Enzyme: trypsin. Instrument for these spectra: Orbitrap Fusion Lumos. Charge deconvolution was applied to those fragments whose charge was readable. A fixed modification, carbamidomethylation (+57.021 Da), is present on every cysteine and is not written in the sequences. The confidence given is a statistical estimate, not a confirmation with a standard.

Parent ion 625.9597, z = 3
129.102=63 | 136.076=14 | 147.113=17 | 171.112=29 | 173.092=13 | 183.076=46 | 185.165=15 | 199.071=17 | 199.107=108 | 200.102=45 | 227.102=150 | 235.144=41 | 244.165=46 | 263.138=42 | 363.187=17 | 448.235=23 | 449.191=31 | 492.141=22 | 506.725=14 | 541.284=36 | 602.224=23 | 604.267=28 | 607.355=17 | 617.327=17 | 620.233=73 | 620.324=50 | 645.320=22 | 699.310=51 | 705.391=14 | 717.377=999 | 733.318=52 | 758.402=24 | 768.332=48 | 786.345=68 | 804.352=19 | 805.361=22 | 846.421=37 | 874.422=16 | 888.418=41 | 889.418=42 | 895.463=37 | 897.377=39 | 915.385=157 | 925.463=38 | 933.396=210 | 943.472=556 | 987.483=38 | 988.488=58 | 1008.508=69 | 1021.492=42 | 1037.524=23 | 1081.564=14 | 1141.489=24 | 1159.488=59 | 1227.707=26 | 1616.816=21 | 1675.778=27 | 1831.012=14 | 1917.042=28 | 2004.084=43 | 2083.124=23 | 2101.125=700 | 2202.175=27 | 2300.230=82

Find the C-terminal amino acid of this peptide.
That is lysine (K).

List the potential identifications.
EALKCDSEPEPGSLSEK
Est. probability: 0.99

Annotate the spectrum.
129.102 (y1-H2O), 147.113 (y1), 173.092 (a2), 183.076 (b2-H2O), 199.107 (internal EP-CO), 227.102 (internal EP), 363.187 (y3), 492.141 (internal CDSE), 506.725 (b9-H2O(2+)), 620.324 (y6), 699.310 (b6-H2O), 717.377 (y7), 786.345 (b7-H2O), 804.352 (b7), 846.421 (y8), 915.385 (b8-H2O), 925.463 (y9-H2O), 933.396 (b8), 943.472 (y9), 1141.489 (b10-H2O), 1159.488 (b10), 1675.778 (y15)